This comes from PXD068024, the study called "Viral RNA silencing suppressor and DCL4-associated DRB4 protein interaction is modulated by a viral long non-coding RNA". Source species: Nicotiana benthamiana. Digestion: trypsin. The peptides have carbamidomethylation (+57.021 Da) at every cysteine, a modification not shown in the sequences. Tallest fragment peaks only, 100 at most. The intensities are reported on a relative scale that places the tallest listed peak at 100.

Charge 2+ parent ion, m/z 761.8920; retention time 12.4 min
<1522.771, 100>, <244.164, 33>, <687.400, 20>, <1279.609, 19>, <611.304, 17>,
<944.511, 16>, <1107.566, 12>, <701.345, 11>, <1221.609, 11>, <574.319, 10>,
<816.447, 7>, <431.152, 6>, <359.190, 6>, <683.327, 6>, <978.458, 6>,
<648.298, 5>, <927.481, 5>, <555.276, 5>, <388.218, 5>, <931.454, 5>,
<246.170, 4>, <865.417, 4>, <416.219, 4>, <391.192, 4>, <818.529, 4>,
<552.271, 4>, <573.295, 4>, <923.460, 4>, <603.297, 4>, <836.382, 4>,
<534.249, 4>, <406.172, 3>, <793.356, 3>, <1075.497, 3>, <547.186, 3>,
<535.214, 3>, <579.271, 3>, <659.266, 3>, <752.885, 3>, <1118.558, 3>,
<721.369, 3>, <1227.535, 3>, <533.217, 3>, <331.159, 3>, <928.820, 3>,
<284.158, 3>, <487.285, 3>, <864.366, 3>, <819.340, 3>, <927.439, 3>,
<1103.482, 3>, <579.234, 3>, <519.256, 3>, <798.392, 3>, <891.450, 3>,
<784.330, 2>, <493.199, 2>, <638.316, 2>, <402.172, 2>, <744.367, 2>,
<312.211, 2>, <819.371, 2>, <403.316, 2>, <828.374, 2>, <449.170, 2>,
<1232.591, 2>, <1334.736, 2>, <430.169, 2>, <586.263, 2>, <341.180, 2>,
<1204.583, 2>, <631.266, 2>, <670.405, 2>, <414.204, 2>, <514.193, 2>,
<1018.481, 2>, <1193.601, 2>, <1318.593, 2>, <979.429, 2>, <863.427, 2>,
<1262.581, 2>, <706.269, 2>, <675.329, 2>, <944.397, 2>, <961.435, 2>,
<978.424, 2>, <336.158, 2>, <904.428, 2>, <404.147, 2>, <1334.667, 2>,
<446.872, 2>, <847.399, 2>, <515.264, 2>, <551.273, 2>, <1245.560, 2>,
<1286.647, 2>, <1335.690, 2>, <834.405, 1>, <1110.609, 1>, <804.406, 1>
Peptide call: STLNYQEISKDPK
Confidence: 99%
Chemical formula: C66H107N17O24
Theoretical neutral mass: 1521.7675 Da
Bonds covered: 9 of 12
Residues the ladder does not order: S1-L3, P12-K13
Interpreted peaks: y2+ at 244.164; y3+ at 359.190; y4+ at 487.285; y5+ at 574.319; y6+ at 687.400; y7+ at 816.447; y8+ at 944.511; y9+ at 1107.566; y10+ at 1221.609; y10++ at 611.304; b4+ at 416.219; b5+ at 579.271; b7+ at 836.382; b11+ at 1279.609; y3-H2O+ at 341.180; y8-NH3+ at 927.481; y10-NH3+ at 1204.583; b3-H2O+ at 284.158; b7-NH3+ at 819.340; b8-H2O+ at 931.454; b9-H2O+ at 1018.481; b11-NH3+ at 1262.581; a4+ at 388.218; precursor-H2O++ at 752.885; precursor+ at 1522.771; int. SKD at 331.159; int. NYQ at 406.172; int. LNYQ at 519.256; int. NYQE at 535.214